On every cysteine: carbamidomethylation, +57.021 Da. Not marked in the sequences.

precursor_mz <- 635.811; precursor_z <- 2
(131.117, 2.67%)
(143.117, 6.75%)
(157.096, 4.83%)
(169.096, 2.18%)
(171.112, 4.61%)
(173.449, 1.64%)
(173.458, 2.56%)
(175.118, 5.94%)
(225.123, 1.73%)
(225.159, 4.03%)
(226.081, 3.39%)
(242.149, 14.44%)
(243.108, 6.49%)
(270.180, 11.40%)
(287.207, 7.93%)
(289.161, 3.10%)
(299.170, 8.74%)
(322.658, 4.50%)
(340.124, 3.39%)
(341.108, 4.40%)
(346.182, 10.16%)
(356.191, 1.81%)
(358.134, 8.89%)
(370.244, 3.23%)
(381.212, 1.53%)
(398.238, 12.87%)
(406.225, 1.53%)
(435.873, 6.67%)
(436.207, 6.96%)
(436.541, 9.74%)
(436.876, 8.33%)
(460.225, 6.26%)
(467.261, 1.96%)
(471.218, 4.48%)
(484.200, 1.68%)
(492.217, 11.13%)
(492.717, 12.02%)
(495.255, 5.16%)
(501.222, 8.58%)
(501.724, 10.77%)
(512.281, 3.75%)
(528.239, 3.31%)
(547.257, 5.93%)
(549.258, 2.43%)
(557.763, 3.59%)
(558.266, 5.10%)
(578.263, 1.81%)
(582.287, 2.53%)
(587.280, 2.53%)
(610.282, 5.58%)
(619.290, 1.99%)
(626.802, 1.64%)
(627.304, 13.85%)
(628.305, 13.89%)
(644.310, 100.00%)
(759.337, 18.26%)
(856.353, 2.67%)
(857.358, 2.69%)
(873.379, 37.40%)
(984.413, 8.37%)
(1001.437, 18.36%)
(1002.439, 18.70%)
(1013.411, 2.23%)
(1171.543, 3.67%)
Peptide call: VGIQNDPSNGNR
Confidence: very high
PTMs: none | Chemical formula: C50H83N19O20 | Monoisotopic mass: 1269.6062 Da | Explained intensity: 79% | Backbone bonds with an ion: 11 of 11 | Measured neutral mass: 1269.607 Da | Residues whose order the peaks leave open: none
Annotation:
m/z 175.118: y1
m/z 289.161: y2
m/z 346.182: y3
m/z 460.225: y4
m/z 547.257: y5
m/z 644.310: y6
m/z 322.658: y6 2+
m/z 759.337: y7
m/z 873.379: y8
m/z 1001.437: y9
m/z 501.222: y9 2+
m/z 557.763: y10 2+
m/z 1171.543: y11
m/z 157.096: b2
m/z 270.180: b3
m/z 398.238: b4
m/z 512.281: b5
m/z 627.304: b6
m/z 856.353: y8-NH3
m/z 984.413: y9-NH3
m/z 492.217: y9-H2O 2+
m/z 381.212: b4-NH3
m/z 495.255: b5-NH3
m/z 610.282: b6-NH3
m/z 370.244: a4
m/z 626.802: parent-H2O 2+
m/z 143.117: internal GI-CO
m/z 171.112: internal GI
m/z 242.149: internal IQ
m/z 243.108: internal QN
m/z 299.170: internal GIQ
m/z 356.191: internal IQN
m/z 358.134: internal QND
m/z 471.218: internal IQND
m/z 492.717: y9-H2O 2+ isotope
m/z 501.724: y9 2+ isotope
m/z 857.358: y8-NH3 isotope
m/z 1002.439: y9 isotope

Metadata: The enzyme used for digestion was trypsin. Acquisition: HCD on Orbitrap Fusion.